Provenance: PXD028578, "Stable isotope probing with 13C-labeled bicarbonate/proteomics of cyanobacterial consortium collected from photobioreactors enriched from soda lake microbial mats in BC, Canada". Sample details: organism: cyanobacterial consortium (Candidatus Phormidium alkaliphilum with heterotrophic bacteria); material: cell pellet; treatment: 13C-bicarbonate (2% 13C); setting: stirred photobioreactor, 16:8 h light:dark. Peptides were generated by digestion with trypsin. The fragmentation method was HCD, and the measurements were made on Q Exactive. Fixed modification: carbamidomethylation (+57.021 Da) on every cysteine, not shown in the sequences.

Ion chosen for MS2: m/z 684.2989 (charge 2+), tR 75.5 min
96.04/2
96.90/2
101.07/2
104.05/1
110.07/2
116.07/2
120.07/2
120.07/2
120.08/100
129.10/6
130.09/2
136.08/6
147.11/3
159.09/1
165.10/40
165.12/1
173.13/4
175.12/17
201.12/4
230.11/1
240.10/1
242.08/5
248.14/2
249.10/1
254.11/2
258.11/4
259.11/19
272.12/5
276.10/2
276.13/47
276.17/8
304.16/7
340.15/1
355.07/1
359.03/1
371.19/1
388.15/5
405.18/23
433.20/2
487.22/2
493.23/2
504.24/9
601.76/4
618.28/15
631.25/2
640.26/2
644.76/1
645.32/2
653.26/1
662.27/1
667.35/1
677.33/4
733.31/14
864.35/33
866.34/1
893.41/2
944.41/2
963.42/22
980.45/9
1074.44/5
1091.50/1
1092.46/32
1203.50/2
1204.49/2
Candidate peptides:
1. FQEVMDNAEER	99%
Chemical formula: C56H86N16O22S
Calculated monoisotopic mass: 1366.5823 Da
Backbone bonds with an ion: 9 of 10
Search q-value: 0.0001
Measured neutral mass: 1366.583 Da
Residues whose order the peaks leave open: F1-Q2
Explained peaks:
96.04/2 <none>
96.90/2 <none>
101.07/2 <immonium Q>
104.05/1 <immonium M>
110.07/2 <none>
116.07/2 <none>
120.07/2 <none>
120.07/2 <none>
120.08/100 <immonium F>
129.10/6 <none>
130.09/2 <none>
136.08/6 <none>
147.11/3 <none>
159.09/1 <none>
165.10/40 <none>
165.12/1 <none>
173.13/4 <none>
175.12/17 <y_1>
201.12/4 <none>
230.11/1 <int(QE-CO)>
240.10/1 <int(QE-H2O)>
242.08/5 <none>
248.14/2 <a_2>
249.10/1 <none>
254.11/2 <none>
258.11/4 <int(QE)>
259.11/19 <b_2-NH3>
272.12/5 <none>
276.10/2 <none>
276.13/47 <b_2>
276.17/8 <none>
304.16/7 <y_2>
340.15/1 <none>
355.07/1 <none>
359.03/1 <none>
371.19/1 <none>
388.15/5 <b_3-NH3>
405.18/23 <b_3>
433.20/2 <y_3>
487.22/2 <b_4-NH3>
493.23/2 <none>
504.24/9 <b_4>
601.76/4 <y_10-H2O++>
618.28/15 <y_5>
631.25/2 <none>
640.26/2 <none>
644.76/1 <none>
645.32/2 <none>
653.26/1 <none>
662.27/1 <none>
667.35/1 <none>
677.33/4 <none>
733.31/14 <y_6>
864.35/33 <b_7>
866.34/1 <none>
893.41/2 <none>
944.41/2 <none>
963.42/22 <y_8>
980.45/9 <none>
1074.44/5 <y_9-H2O>
1091.50/1 <none>
1092.46/32 <y_9>
1203.50/2 <y_10-NH3>
1204.49/2 <y_10-NH3 M+1>